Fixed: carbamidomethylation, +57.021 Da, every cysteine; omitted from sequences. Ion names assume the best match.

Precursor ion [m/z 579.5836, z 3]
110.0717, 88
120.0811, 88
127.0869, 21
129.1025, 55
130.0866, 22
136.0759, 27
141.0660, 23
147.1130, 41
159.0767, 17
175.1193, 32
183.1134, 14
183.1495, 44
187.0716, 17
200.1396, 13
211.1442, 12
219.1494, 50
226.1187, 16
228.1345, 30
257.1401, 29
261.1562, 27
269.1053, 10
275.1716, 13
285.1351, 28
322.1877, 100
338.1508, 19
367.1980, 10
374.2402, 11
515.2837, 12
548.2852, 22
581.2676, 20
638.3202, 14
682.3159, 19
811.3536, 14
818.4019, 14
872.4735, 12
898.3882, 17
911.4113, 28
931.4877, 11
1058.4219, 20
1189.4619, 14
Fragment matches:
175.12  y1 +R
322.19  y2 +F
581.27  y5 +SGD
682.32  y6 +T
811.35  y7 +E
898.39  y8 +S
1058.42  y9 +C
1189.46  y10 +M
211.14  b2 +PL
548.29  b5 +AEH
183.15  a2
269.11  int HM
110.07  imm(H)
120.08  imm(F)
First choice: PLAEHMCSETSGDFR (0.99)
Mods: only the fixed ones
Molecular formula: C71H109N21O26S2
Monoisotopic mass: 1735.7294 Da
Intensity explained: 46%
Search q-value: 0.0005
Measured neutral mass: 1735.729 Da
Residues whose order the peaks leave open: P1-L2, A3-H5, S11-D13

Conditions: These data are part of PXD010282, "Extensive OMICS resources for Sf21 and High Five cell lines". Species listed for the study: Spodoptera frugiperda and Trichoplusia ni. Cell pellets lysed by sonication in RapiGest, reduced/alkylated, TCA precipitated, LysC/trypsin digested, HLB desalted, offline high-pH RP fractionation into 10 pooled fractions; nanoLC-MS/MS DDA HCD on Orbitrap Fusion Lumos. Experimental condition: strain: Sf21; material: cells; extract: tryptic peptides, high pH reversed-phase prefractionated; method: MaxQuant Andromeda peak list, HCD FTMS. Enzyme used for proteolysis: trypsin. Fragment peaks have been charge-reduced to 1+ wherever their charge could be determined.